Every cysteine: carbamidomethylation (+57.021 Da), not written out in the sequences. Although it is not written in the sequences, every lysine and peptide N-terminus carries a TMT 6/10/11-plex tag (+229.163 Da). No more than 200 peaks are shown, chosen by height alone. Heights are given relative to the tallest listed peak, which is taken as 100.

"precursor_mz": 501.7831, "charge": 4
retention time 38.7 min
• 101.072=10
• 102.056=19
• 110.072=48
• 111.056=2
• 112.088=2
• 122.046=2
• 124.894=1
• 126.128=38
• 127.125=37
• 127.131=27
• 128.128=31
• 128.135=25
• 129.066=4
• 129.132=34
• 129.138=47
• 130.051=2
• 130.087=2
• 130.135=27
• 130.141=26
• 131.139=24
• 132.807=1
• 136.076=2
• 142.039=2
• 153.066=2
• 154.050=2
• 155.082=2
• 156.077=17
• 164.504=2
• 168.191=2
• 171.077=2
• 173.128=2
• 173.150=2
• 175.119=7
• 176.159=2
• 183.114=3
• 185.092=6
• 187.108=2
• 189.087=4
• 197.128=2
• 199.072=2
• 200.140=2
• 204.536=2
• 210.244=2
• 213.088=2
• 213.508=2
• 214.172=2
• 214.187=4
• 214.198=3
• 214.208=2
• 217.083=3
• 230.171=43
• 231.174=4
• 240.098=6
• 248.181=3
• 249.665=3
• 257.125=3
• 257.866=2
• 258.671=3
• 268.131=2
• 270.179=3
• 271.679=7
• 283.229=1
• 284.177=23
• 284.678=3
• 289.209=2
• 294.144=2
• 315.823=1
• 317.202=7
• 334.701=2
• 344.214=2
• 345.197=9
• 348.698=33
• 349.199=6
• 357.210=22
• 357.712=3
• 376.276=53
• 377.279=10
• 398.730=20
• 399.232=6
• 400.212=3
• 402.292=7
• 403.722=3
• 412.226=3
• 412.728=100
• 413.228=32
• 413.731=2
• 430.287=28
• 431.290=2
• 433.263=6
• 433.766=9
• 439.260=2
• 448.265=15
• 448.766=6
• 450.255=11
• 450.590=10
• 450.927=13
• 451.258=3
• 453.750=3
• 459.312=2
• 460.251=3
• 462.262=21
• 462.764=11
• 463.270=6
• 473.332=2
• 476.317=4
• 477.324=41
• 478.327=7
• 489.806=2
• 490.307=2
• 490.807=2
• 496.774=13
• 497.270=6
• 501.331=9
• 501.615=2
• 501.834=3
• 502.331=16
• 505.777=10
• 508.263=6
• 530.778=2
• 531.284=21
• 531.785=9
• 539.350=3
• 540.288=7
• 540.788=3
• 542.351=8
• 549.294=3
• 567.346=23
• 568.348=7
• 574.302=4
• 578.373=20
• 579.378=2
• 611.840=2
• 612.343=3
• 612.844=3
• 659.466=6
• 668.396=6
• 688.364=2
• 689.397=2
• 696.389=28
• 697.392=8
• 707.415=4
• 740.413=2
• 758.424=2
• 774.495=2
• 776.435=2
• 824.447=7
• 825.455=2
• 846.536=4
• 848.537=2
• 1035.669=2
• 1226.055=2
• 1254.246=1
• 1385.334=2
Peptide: SIHEQVSSISETTK
ID confidence: high, 99%
Mods: only the fixed ones | Backbone bonds with an ion: 12 of 13 | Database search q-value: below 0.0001 | Residues the ladder does not order: I9-S10
Identified fragments: 412.728 b5 2+, 376.276 y1, 110.072 immonium H, 129.138 tag reporter, 230.171 intact tag, 477.324 y2, 126.128 tag reporter, 127.125 tag reporter, 129.132 tag reporter, 348.698 b4 2+, 413.228 b5 2+ isotope, 128.128 tag reporter, 430.287 b2, 696.389 b4, 127.131 tag reporter, 130.135 tag reporter, 130.141 tag reporter, 128.135 tag reporter, 131.139 tag reporter, 284.177 b3 2+, 567.346 b3, 462.262 b6 2+, 578.373 y3, 102.056 immonium E, 496.774 b7-H2O 2+, 462.764 b6 2+ isotope, 101.072 immonium Q, 505.777 b7 2+, 377.279 y1 isotope, 697.392 b4 isotope, 568.348 b3 isotope, 478.327 y2 isotope, 824.447 b5, 317.202 b1, 402.292 a2, 540.288 b8-H2O 2+, 349.199 b4 2+ isotope, 668.396 a4, 463.270 b6 2+ 2nd isotope, 231.174 intact tag isotope, 707.415 y4, 189.087 int SE-CO, 403.722 b5-H2O 2+, 549.294 b8 2+, 540.788 b8-H2O 2+ isotope, 284.678 b3 2+ isotope, 217.083 int SE, 539.350 a3, 453.750 b6-NH3 2+, 825.455 b5 isotope, 776.435 y5-H2O, 459.312 y2-H2O, 579.378 y3 isotope, 199.072 int SE-H2O, 289.209 a1, 413.731 b5 2+ 2nd isotope, 431.290 b2 isotope, 187.108 int VS

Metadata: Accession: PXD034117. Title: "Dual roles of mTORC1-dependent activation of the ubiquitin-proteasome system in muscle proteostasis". Origin (species): Mus musculus. Digestion was done with trypsin. Note that the instrument was Q Exactive HF.